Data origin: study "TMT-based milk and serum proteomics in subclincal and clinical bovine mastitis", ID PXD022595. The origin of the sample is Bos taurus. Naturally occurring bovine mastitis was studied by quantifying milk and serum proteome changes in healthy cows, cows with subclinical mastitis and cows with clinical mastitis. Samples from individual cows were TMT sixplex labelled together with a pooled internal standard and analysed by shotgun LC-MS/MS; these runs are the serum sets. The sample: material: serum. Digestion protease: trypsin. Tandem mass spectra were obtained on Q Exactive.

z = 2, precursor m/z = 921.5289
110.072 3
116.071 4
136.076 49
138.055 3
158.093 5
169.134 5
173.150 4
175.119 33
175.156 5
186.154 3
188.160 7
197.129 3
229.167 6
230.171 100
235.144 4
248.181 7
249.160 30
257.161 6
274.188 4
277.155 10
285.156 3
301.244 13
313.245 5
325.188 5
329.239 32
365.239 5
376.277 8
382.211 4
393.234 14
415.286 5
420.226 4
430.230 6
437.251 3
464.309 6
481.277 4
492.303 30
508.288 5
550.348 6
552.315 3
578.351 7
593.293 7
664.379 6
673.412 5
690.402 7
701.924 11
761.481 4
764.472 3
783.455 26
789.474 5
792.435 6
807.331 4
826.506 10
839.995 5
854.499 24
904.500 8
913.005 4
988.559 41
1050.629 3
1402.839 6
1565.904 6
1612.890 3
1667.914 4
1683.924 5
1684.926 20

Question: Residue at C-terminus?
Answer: Arginine, i.e. R.

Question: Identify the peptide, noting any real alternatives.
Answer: YIYGK[TMT6plex]PVQGVAYVR, 0.99

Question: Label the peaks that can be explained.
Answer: {"immonium Y": 136.076, "y1-NH3": 158.093, "internal-PV-CO": 169.134, "y1": 175.119, "internal-PV": 197.129, "cleaved tag": 230.171, "a2": 249.160, "y2-NH3": 257.161, "y2": 274.188, "b2": 277.155, "internal-VQG": 285.156, "internal-PVQ": 325.188, "internal-PVQG": 382.211, "internal-GK[TMT6plex]": 415.286, "y3-NH3": 420.226, "y3": 437.251, "internal-PVQGV": 481.277, "y4": 508.288, "internal-PVQGVA": 552.315, "internal-YGK[TMT6plex]": 578.351, "y6": 664.379, "y10++": 673.412, "y11++": 701.924, "y12++": 783.455, "y7": 792.435, "a5": 826.506, "y13++": 839.995, "b5": 854.499, "y9": 988.559, "b7": 1050.629, "y11": 1402.839, "y12": 1565.904}

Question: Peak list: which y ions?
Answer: y1, y2, y3, y4, y6, y7, y9, y10, y11, y12 and y13.

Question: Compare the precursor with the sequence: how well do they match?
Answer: Theoretical m/z 921.5274; mass error +1.6 ppm.

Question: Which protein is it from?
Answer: Complement C4 (C4, P01030), residues 269 to 282 (not unique: other genes encoding it, 1).